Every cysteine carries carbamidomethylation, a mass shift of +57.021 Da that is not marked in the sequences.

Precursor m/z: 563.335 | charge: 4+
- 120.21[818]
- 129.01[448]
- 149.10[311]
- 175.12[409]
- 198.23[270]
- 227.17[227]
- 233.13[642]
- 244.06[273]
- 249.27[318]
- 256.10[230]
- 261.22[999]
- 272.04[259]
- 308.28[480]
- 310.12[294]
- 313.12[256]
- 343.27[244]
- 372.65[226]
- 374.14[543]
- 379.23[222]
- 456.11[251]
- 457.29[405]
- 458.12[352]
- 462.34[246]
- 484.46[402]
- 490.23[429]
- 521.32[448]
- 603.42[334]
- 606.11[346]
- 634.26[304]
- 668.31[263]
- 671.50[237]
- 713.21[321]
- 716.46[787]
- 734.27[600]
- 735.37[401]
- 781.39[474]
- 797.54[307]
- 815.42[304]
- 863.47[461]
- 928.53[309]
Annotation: 129.01 b2, 175.12 y1, 227.17 b5-H2O^2, 521.32 y11^2, 668.31 y14-H2O^2, 713.21 y15^2 or b7, 815.42 y9, 928.53 y10
Leading candidate: GAKDVELLALAQLIGAAGTLVAR
Certainty: 90%
Alternative assignments: none found
Modifications: none; Formula: C100H176N28O30; Monoisotopic mass: 2249.3107 Da; Explained intensity: 18%; Bond coverage: 5 of 22; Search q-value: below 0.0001; Source protein: Fatty acid synthase (MSMEI_4637, I7GCU8); Position in protein: 172-194; Taxon: Mycolicibacterium smegmatis; Observed mass: 2249.311 Da

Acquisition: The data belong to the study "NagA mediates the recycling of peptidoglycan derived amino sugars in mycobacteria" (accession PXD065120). Species of origin: Mycolicibacterium smegmatis. Sample details: material: whole cells; medium: Middlebrook 7H9; time: mid-exponential phase (OD600 0.8); genotype: nagA deletion mutant. Enzymatic digestion was performed using trypsin. Measured on Orbitrap Fusion. Fragment tolerance: 0.5 m/z.